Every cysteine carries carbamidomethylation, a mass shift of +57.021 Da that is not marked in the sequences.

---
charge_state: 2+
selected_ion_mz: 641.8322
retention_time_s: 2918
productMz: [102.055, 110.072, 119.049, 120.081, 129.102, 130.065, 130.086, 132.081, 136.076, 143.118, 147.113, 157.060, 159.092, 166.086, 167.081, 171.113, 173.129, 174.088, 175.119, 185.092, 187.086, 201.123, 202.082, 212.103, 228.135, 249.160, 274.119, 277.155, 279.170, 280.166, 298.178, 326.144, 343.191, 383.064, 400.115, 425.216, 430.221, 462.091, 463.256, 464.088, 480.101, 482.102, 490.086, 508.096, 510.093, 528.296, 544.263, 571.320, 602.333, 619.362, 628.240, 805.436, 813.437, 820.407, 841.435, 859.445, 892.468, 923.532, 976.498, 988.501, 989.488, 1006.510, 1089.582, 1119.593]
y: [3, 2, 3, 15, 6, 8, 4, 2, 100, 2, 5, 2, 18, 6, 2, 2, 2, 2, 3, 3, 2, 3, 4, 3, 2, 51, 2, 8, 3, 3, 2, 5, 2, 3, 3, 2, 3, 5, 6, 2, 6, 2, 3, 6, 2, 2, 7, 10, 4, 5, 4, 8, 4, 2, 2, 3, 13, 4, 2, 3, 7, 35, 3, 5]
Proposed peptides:
  YLNSWRPSLF - very high, 99%
Elemental formula: C62H87N15O15; Calculated mass: 1281.6506 Da; Mass error: -0.6 ppm; Backbone bonds with an ion: 8 of 9; Protein: Tektin-5 (TEKT5, Q96M29); Species: Homo sapiens; Observed mass: 1281.650 Da; Order not shown by the fragments: P7-S8
Assigned peaks: 166.086 = y(1) | 279.170 = y(2) | 463.256 = y(4) | 619.362 = y(5) | 805.436 = y(6) | 892.468 = y(7) | 1006.510 = y(8) | 1119.593 = y(9) | 277.155 = b(2) | 820.407 = b(6) | 602.333 = y(5)-17 | 988.501 = y(8)-18 | 989.488 = y(8)-17 | 249.160 = a(2) | 167.081 = internal-PS-18 | 173.129 = internal-SL-28 | 174.088 = internal-NS-28 | 185.092 = internal-PS | 201.123 = internal-SL | 202.082 = internal-NS | 228.135 = internal-LN | 274.119 = internal-SW | 280.166 = internal-PSL-18 | 298.178 = internal-PSL | 430.221 = internal-SWR | 544.263 = internal-NSWR | 120.081 = immonium F | 136.076 = immonium Y | 159.092 = immonium W

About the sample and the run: Sample species: Homo sapiens. Conditions of this sample: material: ejaculated spermatozoa. The experiment used HCD for fragmentation.